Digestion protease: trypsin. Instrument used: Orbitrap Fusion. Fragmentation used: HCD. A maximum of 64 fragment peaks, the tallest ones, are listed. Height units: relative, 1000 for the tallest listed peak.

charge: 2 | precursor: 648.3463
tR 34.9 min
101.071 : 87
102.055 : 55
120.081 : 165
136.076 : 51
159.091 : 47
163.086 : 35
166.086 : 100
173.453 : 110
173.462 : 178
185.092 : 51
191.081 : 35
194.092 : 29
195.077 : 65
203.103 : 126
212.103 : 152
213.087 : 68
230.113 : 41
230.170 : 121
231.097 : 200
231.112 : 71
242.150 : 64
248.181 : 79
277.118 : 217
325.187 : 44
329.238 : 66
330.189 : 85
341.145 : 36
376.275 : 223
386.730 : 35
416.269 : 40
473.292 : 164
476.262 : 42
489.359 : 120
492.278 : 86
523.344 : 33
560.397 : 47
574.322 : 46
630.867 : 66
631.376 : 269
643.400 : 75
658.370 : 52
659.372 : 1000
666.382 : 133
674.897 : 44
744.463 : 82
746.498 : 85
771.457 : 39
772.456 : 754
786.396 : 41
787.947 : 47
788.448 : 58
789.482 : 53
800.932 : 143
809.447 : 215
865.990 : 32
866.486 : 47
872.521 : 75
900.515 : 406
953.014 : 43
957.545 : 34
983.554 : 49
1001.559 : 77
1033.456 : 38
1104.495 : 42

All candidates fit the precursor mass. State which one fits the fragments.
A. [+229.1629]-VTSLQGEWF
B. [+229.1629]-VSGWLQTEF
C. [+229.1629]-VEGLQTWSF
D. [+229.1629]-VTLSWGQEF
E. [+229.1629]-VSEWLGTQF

Best fit: B
Matched b and y ions: 2 for A, 8 for B, 2 for C, 3 for D and 3 for E.

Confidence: confident
Peak labels:
ion	m/z
imm Q	101.071
imm E	102.055
imm F	120.081
imm W	159.091
y1	166.086
internal TE-CO	203.103
internal QT-H2O	212.103
internal TE-H2O	213.087
internal QT	230.113
cleaved tag	230.170
internal TE	231.097
internal LQ	242.150
y2-H2O	277.118
b1	329.238
b2	416.269
b3	473.292
a4	631.376
b4	659.372
a5	744.463
b5	772.456
a6	872.521
b6	900.515
b7-H2O	983.554
b7	1001.559